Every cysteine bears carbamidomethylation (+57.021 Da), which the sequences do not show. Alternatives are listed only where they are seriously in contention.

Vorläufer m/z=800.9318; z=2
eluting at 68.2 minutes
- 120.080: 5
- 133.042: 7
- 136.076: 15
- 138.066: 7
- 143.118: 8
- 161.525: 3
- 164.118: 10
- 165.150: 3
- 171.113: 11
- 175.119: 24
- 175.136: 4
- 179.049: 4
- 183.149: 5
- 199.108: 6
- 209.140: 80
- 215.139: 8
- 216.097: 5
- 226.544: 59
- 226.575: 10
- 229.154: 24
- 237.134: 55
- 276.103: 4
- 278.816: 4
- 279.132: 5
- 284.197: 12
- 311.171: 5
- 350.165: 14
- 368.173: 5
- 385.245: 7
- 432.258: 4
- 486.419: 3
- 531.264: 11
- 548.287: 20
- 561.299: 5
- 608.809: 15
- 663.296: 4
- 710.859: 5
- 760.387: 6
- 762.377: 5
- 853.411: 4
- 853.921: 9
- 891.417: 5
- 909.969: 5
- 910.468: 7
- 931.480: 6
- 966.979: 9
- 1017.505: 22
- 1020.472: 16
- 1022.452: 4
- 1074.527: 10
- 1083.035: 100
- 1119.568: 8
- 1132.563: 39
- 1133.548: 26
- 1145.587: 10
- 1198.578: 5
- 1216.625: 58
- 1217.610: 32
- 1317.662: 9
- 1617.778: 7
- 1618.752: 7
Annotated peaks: 175.119: y1 +R, 432.258: y4 +SVA, 561.299: y5 +E, 931.480: y8 +EQI, 1119.568: y10 +TS, 1216.625: y11 +P, 608.809: y11 2+, 1317.662: y12 +T, 171.113: b2 +GL, 284.197: b3 +L, 385.245: b4 +T, 143.118: a2
First choice: GLLTPTSEQIESVAR, very high, 99%
Mods: none | Molecular formula: C68H117N19O25 | Intensity explained: 19% | Source protein: Radical SAM protein (CBS1_03505, A0ABX5QV52) | Species: Fervidobacterium changbaicum | Measured neutral mass: 1599.849 Da

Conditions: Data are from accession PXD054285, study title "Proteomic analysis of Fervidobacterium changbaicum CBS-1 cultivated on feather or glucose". The biological material was derived from Fervidobacterium changbaicum. The sample: strain: CBS-1; genome: CP026721. Proteins were proteolysed with trypsin. The peptides were measured on Orbitrap Exploris 480.